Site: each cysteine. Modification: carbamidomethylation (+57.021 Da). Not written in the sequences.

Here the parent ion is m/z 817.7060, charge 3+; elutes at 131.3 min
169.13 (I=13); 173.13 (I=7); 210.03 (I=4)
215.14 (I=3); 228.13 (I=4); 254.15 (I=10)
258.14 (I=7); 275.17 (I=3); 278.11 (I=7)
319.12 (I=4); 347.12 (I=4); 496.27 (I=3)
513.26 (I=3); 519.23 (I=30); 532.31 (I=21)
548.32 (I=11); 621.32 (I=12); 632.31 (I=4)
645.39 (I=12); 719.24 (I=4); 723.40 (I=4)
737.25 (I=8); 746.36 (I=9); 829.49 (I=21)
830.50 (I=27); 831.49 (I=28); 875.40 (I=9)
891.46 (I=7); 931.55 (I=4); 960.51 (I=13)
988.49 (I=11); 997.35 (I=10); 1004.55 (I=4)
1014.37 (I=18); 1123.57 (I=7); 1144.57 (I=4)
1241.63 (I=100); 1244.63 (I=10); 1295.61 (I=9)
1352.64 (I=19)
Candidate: CWSSDTYNPVPGVIENIPSCR
How sure: 0.99
Calculated monoisotopic mass: 2450.0995 Da | Error: -1.3 ppm | Backbone bonds with an ion: 10 of 20 | Organism: Caenorhabditis elegans
Fragment matches:
169.13 (I=13) unassigned; 173.13 (I=7) unassigned; 210.03 (I=4) unassigned
215.14 (I=3) unassigned; 228.13 (I=4) internal NI; 254.15 (I=10) internal VPG
258.14 (I=7) unassigned; 275.17 (I=3) unassigned; 278.11 (I=7) internal YN
319.12 (I=4) a2; 347.12 (I=4) b2; 496.27 (I=3) unassigned
513.26 (I=3) unassigned; 519.23 (I=30) y4; 532.31 (I=21) unassigned
548.32 (I=11) unassigned; 621.32 (I=12) y11++; 632.31 (I=4) y5
645.39 (I=12) unassigned; 719.24 (I=4) b6-H2O; 723.40 (I=4) unassigned
737.25 (I=8) b6; 746.36 (I=9) y6; 829.49 (I=21) unassigned
830.50 (I=27) unassigned; 831.49 (I=28) unassigned; 875.40 (I=9) y7
891.46 (I=7) unassigned; 931.55 (I=4) unassigned; 960.51 (I=13) unassigned
988.49 (I=11) y8; 997.35 (I=10) unassigned; 1004.55 (I=4) unassigned
1014.37 (I=18) b8; 1123.57 (I=7) unassigned; 1144.57 (I=4) y10
1241.63 (I=100) y11; 1244.63 (I=10) unassigned; 1295.61 (I=9) unassigned
1352.64 (I=19) unassigned

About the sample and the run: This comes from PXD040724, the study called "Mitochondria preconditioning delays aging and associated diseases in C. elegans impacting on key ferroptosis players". The sample originates from Caenorhabditis elegans. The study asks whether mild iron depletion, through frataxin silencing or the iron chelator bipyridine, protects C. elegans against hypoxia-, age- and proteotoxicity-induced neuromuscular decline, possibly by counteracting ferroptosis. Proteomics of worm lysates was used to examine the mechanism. Sample conditions: material: whole worms; extract: tryptic digest of worm lysate. The sample was digested using trypsin. The peptides were measured on Q Exactive.